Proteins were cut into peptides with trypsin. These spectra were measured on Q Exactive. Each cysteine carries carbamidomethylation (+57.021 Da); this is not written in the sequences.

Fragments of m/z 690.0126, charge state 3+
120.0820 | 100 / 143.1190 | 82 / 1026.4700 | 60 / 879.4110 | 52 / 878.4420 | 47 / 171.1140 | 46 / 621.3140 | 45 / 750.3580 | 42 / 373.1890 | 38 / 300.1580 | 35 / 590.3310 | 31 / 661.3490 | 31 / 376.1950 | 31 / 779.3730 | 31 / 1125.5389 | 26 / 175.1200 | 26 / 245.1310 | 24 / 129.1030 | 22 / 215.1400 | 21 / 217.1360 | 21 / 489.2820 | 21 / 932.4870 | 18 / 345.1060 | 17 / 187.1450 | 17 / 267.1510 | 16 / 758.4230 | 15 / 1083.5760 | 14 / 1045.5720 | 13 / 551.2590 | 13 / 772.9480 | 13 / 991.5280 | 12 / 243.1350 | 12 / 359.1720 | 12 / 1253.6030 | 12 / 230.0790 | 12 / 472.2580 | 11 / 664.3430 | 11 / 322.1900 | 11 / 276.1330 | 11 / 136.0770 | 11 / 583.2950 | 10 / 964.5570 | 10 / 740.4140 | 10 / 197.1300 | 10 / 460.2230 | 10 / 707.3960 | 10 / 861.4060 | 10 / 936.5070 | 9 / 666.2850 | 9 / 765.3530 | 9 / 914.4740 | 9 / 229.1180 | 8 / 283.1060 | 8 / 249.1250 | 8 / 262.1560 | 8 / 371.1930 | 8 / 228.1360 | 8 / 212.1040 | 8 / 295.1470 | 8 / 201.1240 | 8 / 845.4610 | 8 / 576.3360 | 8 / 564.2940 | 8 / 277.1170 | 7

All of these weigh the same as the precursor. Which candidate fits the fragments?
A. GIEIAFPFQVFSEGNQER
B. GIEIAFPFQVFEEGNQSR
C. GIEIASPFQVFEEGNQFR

C - GIEIASPFQVFEEGNQFR. Matched b and y ions per candidate: 3 for A, 4 for B and 10 for C.

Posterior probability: 99%
Interpreted peaks: y(1) +R 175.1200, y(2) +F 322.1900, y(4) +NQ 564.2940, y(5) +G 621.3140, y(6) +E 750.3580, y(8) +FE 1026.4700, y(9) +V 1125.5389, y(10) +Q 1253.6030, b(2) +GI 171.1140, b(3) +E 300.1580, a(2) 143.1190, internal-IE-CO 215.1400, internal-PF-CO 217.1360, internal-QV 228.1360, internal-IE 243.1350, internal-PF 245.1310, internal-PFQ 373.1890, internal-SPFQ 460.2230, internal-PFQV 472.2580, imm. F 120.0820